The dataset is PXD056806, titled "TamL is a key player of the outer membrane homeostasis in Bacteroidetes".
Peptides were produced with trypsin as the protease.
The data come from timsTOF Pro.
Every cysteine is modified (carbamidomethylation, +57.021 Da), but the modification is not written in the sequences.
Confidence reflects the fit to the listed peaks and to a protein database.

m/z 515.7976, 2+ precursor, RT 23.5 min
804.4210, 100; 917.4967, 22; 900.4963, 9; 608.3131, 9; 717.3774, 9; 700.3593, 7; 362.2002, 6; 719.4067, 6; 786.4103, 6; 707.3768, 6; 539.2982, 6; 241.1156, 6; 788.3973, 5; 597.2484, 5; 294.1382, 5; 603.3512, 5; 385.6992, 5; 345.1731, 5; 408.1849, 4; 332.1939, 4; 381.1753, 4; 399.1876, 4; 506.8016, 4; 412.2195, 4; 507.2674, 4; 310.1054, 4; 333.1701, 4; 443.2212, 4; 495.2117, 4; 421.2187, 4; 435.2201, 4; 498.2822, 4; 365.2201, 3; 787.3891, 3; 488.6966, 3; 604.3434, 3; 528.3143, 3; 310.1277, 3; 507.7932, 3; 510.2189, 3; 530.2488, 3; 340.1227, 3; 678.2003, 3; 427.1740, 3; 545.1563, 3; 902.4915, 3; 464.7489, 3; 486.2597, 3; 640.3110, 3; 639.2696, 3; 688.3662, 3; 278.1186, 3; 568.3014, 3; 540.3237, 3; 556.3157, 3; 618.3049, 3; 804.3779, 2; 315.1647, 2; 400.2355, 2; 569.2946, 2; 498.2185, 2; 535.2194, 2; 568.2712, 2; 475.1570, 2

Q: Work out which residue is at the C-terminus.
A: That is lysine (K).

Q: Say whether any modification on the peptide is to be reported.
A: No, nothing to report.

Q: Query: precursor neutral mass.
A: Neutral mass = 2 × (m/z − 1.00728) = 1029.581 Da.

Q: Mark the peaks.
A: 315.16 -> internal-LSN, 345.17 -> y3-NH3, 362.20 -> y3, 443.22 -> internal-LSNQ, 506.80 -> precursor-H2O^2, 528.31 -> a5, 556.32 -> b5, 603.35 -> y5, 700.36 -> y6-NH3, 717.38 -> y6, 786.41 -> y7-H2O, 787.39 -> y7-NH3, 804.42 -> y7, 900.50 -> y8-NH3, 917.50 -> y8

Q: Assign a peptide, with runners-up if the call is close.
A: LLSNQLSQK
Confidence: 99%
Alternatives: none close

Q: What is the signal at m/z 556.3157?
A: The ion b5 gives the peak at m/z 556.3157; it corresponds to the first 5 residues (LLSNQ), charge 1+.

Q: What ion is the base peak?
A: Assignment for m/z 804.4210: y7, i.e. the last 7 residues (SNQLSQK), charge 1+.